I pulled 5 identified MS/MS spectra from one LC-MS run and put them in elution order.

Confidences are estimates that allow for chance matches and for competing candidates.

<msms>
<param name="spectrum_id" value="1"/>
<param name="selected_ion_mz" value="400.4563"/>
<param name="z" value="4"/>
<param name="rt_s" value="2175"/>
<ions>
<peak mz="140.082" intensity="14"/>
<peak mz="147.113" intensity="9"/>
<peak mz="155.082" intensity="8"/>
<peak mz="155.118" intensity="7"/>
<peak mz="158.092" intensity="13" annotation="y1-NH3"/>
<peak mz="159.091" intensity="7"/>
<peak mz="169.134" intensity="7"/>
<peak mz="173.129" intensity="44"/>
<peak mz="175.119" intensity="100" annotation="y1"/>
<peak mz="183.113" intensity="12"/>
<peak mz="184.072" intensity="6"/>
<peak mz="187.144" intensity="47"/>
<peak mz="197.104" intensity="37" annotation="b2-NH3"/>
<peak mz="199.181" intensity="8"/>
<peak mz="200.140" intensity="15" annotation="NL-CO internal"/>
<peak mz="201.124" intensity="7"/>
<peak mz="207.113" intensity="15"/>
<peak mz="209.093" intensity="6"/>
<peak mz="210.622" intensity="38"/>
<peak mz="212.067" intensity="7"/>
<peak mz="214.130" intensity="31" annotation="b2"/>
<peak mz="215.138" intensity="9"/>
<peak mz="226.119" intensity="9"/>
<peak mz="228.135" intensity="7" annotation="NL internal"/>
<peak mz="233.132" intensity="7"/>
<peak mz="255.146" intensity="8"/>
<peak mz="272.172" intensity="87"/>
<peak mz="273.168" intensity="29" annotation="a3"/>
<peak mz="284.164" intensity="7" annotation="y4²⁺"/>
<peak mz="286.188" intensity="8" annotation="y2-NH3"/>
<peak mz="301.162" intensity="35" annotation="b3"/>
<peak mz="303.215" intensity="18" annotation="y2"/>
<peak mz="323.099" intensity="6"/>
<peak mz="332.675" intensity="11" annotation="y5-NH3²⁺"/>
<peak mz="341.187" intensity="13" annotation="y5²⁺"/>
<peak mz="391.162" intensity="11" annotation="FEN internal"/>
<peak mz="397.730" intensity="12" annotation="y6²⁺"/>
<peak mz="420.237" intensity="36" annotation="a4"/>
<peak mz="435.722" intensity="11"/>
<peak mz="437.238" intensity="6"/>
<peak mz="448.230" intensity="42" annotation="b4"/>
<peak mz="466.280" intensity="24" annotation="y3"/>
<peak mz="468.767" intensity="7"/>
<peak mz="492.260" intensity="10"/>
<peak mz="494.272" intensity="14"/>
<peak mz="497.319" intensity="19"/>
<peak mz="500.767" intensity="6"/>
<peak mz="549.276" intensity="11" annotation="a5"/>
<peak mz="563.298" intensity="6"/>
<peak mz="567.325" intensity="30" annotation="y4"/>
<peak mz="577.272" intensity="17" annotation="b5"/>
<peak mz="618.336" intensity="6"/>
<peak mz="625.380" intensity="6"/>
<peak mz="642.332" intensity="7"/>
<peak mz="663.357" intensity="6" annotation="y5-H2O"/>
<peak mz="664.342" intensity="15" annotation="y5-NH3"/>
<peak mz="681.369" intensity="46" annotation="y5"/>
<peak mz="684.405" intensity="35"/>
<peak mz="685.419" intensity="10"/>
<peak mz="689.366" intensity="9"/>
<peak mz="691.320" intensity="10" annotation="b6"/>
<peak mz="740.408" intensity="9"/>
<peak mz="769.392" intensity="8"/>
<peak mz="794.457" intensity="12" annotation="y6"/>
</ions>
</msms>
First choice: GRSFENNLNTYKR
P(correct): 99%

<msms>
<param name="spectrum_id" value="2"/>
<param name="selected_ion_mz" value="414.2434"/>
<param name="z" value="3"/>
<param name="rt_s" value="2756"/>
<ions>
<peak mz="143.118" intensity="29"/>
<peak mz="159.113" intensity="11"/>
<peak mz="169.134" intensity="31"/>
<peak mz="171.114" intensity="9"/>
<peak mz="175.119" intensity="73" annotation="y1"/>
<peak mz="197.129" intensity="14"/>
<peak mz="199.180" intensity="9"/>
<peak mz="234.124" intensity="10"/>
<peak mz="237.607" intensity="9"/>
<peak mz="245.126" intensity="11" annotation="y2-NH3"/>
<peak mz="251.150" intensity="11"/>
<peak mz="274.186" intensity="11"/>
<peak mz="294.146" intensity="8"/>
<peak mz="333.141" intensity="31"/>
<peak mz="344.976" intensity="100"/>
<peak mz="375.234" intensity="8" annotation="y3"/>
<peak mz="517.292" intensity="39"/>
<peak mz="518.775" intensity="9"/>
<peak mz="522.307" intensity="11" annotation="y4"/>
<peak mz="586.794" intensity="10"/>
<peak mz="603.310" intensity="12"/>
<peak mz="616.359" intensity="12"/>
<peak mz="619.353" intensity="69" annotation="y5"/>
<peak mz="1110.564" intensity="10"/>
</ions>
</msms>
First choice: GKSVIHPFLSR
P(correct): 90%

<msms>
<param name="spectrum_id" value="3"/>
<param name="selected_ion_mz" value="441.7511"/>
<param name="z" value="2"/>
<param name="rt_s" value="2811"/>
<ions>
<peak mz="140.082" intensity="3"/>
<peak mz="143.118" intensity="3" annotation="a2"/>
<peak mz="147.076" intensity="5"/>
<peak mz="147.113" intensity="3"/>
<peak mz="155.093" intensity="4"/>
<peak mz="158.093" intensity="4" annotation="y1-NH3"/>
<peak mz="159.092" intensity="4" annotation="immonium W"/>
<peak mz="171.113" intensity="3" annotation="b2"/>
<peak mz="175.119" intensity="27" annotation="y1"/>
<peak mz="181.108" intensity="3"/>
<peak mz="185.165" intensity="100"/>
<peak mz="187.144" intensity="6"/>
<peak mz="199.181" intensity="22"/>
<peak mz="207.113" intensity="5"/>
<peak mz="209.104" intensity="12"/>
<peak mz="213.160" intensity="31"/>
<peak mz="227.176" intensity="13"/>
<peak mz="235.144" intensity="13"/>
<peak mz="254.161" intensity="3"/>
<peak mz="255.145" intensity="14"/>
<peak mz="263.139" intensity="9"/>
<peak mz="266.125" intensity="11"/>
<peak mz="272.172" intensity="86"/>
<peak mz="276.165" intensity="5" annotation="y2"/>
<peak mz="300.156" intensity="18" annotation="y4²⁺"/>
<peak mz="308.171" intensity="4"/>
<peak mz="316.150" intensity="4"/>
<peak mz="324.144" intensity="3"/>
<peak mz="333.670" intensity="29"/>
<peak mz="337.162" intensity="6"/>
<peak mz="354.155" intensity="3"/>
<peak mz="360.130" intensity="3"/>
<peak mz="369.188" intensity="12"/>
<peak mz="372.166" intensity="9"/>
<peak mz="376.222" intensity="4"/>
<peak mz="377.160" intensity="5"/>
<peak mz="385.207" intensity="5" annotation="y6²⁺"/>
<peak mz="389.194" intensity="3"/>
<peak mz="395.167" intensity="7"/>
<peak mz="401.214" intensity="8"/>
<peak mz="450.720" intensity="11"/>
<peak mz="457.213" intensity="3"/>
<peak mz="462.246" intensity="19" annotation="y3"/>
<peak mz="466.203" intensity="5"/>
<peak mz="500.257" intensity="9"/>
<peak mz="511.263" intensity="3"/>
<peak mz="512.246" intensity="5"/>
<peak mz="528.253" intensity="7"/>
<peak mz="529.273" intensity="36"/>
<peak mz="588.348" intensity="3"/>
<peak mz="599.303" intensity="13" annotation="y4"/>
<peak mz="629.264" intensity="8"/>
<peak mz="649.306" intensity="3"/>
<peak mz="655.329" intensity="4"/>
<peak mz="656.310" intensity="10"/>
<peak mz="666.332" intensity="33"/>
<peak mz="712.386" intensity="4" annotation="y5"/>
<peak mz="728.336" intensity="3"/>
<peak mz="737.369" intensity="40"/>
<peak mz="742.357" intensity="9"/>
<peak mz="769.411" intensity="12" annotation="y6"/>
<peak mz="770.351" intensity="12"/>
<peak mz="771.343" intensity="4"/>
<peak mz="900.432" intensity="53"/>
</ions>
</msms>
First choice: IGLHWTR
P(correct): 90%
Probably co-isolated: VLIVYAHQEPR, charge 3, m/z 442.25; its peaks: 213.160: b2; 272.172: y2; 401.214: y3; 529.273: y4; 666.332: y5; 737.369: y6; 900.432: y7

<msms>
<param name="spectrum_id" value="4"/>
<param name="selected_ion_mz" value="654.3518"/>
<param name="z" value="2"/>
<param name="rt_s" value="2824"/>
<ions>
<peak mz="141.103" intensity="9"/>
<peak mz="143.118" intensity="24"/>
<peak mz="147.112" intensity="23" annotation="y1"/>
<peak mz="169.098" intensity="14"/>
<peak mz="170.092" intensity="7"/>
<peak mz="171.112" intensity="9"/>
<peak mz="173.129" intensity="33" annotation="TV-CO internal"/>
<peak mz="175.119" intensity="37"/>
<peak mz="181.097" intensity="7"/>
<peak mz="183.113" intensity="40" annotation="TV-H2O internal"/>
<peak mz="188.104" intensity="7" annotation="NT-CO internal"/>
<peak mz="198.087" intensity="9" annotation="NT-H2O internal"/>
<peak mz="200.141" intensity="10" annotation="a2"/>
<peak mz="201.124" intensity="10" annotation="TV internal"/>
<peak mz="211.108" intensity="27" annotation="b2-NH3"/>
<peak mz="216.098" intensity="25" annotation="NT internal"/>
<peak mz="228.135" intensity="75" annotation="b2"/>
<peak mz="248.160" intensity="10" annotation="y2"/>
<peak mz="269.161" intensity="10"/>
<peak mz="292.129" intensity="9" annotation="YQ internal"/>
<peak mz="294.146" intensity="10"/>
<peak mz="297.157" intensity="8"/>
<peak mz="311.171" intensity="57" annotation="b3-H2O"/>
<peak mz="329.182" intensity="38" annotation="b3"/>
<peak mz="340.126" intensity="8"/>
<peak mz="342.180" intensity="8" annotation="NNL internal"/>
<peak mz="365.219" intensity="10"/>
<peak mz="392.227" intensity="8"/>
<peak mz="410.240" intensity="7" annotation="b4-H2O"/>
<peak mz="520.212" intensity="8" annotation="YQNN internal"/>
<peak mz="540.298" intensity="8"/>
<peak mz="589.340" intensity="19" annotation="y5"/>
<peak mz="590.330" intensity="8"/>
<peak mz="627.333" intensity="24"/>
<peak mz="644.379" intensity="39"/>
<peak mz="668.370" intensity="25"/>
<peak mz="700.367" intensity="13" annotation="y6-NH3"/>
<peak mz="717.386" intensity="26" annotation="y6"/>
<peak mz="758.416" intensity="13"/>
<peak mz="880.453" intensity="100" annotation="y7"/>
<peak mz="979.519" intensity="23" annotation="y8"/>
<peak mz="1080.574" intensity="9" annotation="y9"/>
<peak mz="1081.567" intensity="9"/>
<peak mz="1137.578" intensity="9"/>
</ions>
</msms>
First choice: LNTVYQNNLTK
P(correct): 99%

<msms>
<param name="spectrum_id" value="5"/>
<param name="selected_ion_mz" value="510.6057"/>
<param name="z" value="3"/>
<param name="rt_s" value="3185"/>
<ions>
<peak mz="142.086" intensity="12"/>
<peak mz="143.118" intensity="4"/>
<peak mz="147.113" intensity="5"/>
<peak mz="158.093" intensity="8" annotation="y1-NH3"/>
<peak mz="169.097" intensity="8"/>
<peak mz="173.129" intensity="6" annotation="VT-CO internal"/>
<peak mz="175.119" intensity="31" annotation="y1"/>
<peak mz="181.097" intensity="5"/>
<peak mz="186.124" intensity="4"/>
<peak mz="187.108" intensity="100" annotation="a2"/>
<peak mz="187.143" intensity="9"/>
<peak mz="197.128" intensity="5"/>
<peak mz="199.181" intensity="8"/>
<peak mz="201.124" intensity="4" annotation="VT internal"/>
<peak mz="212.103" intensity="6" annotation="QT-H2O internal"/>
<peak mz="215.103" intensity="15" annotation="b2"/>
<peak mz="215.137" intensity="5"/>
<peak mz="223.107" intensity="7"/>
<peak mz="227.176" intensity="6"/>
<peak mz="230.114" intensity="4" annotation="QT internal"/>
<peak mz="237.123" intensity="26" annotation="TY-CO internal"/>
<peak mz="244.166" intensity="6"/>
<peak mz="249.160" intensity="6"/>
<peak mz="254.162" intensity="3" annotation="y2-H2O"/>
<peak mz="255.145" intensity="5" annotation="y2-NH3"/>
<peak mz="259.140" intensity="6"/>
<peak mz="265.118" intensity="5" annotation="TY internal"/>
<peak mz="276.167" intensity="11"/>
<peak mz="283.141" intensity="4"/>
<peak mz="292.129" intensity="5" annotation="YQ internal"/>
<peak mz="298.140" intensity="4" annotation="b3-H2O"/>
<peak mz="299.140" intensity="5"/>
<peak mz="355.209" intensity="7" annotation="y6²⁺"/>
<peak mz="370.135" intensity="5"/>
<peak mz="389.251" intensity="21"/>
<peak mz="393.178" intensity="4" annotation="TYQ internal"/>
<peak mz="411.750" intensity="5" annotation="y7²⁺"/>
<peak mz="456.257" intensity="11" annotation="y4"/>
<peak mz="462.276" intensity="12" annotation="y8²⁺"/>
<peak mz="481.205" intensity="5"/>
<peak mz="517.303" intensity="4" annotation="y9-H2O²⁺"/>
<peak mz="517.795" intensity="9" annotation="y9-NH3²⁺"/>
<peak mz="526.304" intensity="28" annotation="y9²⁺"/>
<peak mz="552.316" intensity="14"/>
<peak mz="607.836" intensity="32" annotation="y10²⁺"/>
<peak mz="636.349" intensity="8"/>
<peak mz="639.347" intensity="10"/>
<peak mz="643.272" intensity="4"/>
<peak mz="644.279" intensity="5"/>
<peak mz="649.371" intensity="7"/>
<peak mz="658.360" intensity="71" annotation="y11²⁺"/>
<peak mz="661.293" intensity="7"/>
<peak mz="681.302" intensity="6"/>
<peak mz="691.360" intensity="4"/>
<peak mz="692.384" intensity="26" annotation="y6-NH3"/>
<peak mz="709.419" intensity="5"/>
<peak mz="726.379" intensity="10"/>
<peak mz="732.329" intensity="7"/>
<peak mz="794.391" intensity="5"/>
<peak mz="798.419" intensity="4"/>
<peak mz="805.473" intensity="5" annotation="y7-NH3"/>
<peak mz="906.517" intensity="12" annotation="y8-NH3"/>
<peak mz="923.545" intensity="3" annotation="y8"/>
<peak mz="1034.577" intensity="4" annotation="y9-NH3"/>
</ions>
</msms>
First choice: DVTYQTLPRPSPR
P(correct): 99%

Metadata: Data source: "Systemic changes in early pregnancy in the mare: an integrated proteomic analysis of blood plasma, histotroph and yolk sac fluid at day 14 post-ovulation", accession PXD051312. The sample is from Equus caballus. The study examines systemic proteome changes in early equine pregnancy by comparing blood plasma from pregnant and non-pregnant Thoroughbred mares at day 14 after ovulation. Plasma results were aligned with proteomes of uterine fluid (histotroph) and conceptus yolk sac fluid from 14-day pregnant mares. Enzymatic digestion was performed using trypsin. The peptide ions were fragmented by HCD.